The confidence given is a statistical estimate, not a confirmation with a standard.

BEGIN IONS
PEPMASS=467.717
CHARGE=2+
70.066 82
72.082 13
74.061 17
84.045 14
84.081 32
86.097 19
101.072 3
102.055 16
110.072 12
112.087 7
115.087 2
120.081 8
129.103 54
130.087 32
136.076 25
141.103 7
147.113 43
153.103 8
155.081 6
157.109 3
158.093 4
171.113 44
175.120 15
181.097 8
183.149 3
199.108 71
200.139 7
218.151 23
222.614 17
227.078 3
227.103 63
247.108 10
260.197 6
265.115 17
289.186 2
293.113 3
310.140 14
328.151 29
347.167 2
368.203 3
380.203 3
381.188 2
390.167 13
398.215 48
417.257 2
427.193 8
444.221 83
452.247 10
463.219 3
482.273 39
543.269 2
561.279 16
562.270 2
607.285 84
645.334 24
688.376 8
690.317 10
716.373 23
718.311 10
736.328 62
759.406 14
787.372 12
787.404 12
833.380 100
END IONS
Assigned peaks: 175.120 = y1, 347.167 = y3, 444.221 = y4, 222.614 = y4^2, 607.285 = y5, 736.328 = y6, 833.380 = y7, 199.108 = b2, 328.151 = b3, 157.109 = y1-H2O, 158.093 = y1-NH3, 427.193 = y4-NH3, 718.311 = y6-H2O, 181.097 = b2-H2O, 310.140 = b3-H2O, 74.061 = a1, 171.113 = a2, 227.103 = int(PE), 293.113 = int(EY), 390.167 = int(PEY), 70.066 = imm P, 84.045 = imm E-H2O, 102.055 = imm E, 112.087 = imm R-NH3, 136.076 = imm Y
Match: TPEYPS(fo)GR (prob. 90%)
Elemental formula: C40H59N11O15
Calculated mass: 933.4192 Da
Source protein: Biotin carboxylase (SMACR_09567, A0A8S8ZG96)
Position in protein: 1601-1608
Protein's organism: Sordaria macrospora

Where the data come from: The sample analysed here came from Sordaria macrospora. Experimental condition: material: mycelium; medium: Sordaria Westergaard's medium with 50 nM biotin and 40 mg/L arginine; time: 4 days growth; treatment: biotin boost 10 µM, 30 min; extract: biotin affinity purification (Strep-Tactin). Digestion of the proteins employed trypsin. The measurements were made on Q Exactive HF. Peaks come from MaxQuant's processed lists, in which most multiply charged fragments are given as 1+.